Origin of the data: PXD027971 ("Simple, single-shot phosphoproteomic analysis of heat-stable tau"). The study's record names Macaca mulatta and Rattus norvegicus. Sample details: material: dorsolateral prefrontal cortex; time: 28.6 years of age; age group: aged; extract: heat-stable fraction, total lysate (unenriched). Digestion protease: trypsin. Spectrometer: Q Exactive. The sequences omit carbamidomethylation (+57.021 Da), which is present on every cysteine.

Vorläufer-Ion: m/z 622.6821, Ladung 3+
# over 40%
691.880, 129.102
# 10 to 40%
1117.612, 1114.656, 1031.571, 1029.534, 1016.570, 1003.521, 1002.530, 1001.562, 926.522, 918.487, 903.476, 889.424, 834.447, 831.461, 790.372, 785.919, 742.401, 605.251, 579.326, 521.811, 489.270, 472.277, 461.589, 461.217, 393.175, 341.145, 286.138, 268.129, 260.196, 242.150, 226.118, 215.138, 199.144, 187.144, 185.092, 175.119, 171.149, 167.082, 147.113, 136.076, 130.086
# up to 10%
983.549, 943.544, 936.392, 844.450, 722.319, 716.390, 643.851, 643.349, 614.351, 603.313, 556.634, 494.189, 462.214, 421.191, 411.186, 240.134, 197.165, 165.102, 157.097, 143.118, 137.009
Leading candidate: VVPSTPQDVPAFVRPTR
Confidence: confident
PTMs: none | Precursor mass error: +4.6 ppm | Matched intensity: 40% | Cleavages seen: 9 of 16 | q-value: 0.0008 | Protein: non-specific serine/threonine protein kinase (WNK2, F6RC61) | Location: 1682-1698 | Measured neutral mass: 1865.024 Da
Identified fragments:
m/z 171.149: a2
m/z 175.119: y1
m/z 199.144: b2
m/z 268.129: int PST-18
m/z 286.138: int PST
m/z 341.145: int PQD
m/z 472.277: y8^2
m/z 521.811: y9^2
m/z 556.634: y15^3
m/z 579.326: y10^2
m/z 643.349: y11^2
m/z 643.851: y11^2 isotope
m/z 691.880: y12^2
m/z 742.401: y13^2
m/z 785.919: y14^2
m/z 834.447: y15^2
m/z 926.522: y8-17
m/z 943.544: y8
m/z 1002.530: b10-18